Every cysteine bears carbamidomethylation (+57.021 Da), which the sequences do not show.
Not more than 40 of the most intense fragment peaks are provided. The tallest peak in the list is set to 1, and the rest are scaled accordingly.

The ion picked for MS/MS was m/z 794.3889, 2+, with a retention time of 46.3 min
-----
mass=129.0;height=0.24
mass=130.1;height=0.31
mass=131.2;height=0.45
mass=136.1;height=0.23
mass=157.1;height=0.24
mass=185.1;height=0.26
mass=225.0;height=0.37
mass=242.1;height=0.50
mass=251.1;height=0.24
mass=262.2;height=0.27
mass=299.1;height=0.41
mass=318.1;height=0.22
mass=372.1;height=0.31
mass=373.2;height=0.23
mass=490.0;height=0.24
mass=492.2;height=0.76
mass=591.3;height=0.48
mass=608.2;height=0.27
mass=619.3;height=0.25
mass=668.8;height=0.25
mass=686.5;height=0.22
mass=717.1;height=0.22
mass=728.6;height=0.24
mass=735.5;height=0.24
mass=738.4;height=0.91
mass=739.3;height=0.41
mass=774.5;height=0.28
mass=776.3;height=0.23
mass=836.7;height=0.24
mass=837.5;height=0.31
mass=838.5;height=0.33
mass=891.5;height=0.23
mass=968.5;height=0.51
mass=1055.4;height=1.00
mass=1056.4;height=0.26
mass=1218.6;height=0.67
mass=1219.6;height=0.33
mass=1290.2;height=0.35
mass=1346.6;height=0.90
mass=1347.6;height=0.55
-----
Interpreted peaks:
ion	m/z
y2 +DK	262.2
y4 +TE	492.2
y5 +V	591.3
y6 +F	738.4
y7 +V	837.5
y8 +M	968.5
y9 +S	1055.4
y10 +Y	1218.6
y12 +GA	1346.6
b2 +LQ	242.1
b3 +G	299.1
immonium Y	136.1
y6 M+1	739.3
y9 M+1	1056.4
y10 M+1	1219.6
y12 M+1	1347.6
Putative IDs:
1. LQGAYSMVFVTEDK | 99%
Monoisotopic mass: 1586.7650 Da | Precursor mass error: -1.1 ppm | Precursor neutral mass: 1586.763 Da

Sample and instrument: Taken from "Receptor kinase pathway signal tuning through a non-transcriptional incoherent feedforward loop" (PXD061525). The sample analysed here came from Arabidopsis thaliana. The study asks how CLE45 peptide signalling through the receptor kinase BAM3 regulates its downstream effector MAKR5 in Arabidopsis vascular development. MAKR5-GFP was immunoprecipitated from wild-type or bam3-2 backgrounds after mock or CLE45 treatment in three experiments (roots, seedlings, VISUAL-assay cotyledons). Interactors and MAKR5 phosphorylation were analysed by LC-MS/MS. Sample conditions: treatment: CLE45 peptide; material: roots; dose: 20 nM; time: 3 h treatment; extract: anti-GFP immunoprecipitate, gel lane 15-250 kDa. Digestion of the proteins employed trypsin. MS/MS acquired on Orbitrap Fusion. Fragment m/z values are accurate only to about 0.5.